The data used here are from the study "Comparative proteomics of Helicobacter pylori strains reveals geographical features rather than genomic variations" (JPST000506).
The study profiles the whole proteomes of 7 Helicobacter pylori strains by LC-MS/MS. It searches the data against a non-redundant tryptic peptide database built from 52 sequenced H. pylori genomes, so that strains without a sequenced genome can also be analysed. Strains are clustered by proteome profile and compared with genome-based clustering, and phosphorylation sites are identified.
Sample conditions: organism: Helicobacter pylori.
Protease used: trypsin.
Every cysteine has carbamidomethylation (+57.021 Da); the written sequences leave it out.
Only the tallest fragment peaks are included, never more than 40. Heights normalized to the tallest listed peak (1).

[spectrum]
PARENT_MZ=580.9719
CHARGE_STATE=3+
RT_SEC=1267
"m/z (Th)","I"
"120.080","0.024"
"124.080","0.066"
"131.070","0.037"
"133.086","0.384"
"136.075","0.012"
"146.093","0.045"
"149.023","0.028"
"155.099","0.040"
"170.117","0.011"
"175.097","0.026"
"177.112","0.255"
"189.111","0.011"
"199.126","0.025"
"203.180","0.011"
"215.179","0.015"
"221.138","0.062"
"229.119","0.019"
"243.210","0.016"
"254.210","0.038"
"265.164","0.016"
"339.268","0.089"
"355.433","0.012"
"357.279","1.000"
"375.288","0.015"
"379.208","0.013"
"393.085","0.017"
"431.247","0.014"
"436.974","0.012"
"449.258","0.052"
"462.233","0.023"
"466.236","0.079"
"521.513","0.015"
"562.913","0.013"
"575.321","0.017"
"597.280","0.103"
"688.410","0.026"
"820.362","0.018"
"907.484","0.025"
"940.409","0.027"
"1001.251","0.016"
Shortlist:
  YQAVLILDEVMSGFR 90%
Formula: C79H125N19O23S; Theoretical neutral mass: 1739.8916 Da; Mass error: +1.3 ppm; Intensity explained: 12%; Bonds covered: 7 of 14; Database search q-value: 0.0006; From protein: Glutamate-1-semialdehyde 2,1-aminomutase (hemL, P56115); Location: 230-244
Marked peaks: immonium F at 120.080, immonium Y at 136.075, y3 at 379.208, b4 at 462.233, y4 at 466.236, b5 at 575.321, y5 at 597.280, b6 at 688.410, y8 at 940.409